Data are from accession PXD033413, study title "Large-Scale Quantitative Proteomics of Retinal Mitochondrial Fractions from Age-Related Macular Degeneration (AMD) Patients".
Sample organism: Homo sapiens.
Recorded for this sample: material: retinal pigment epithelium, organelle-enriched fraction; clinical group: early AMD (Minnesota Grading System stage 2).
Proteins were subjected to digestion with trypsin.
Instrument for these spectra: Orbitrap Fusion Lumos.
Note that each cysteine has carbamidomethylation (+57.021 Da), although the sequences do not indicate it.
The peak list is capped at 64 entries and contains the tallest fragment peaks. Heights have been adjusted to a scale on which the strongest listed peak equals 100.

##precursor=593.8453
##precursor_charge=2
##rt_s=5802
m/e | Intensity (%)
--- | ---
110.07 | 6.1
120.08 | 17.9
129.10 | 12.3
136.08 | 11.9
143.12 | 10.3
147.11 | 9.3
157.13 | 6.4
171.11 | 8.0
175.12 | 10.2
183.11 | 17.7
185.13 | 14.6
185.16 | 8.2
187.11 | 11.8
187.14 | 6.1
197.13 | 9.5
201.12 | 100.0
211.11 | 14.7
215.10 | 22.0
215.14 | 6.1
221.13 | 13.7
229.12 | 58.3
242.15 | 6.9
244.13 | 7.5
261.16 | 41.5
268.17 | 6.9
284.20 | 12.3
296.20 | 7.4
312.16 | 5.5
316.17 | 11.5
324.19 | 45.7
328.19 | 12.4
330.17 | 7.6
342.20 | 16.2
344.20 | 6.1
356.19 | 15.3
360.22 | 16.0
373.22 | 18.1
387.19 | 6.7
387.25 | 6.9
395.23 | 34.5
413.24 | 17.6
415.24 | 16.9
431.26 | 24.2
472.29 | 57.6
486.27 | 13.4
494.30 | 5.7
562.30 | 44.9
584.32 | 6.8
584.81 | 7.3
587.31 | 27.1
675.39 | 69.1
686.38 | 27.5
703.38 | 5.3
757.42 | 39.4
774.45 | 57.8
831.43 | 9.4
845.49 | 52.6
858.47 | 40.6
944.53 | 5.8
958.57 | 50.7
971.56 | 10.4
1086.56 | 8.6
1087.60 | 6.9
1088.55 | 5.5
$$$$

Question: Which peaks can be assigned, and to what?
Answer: 129.10 y1-H2O, 143.12 AV-CO internal, 147.11 y1, 157.13 LA-CO internal, 171.11 AV internal, 185.13 LA internal, 201.12 a2, 211.11 b2-H2O, 229.12 b2, 244.13 y2-NH3, 261.16 y2, 284.20 VLA internal, 316.17 IMA internal, 324.19 b3-H2O, 342.20 b3, 344.20 VIM internal, 360.22 y3, 395.23 b4-H2O, 413.24 b4, 415.24 AVIM internal, 431.26 y4, 562.30 y5, 675.39 y6, 757.42 y7-NH3, 774.45 y7, 845.49 y8, 958.57 y9

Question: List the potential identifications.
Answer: EVLAVIMAVNK
Certainty: high, 99%

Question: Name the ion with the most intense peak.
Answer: The signal at m/z 201.12 corresponds to a2, namely the first 2 residues (EV), charge 1+, minus CO.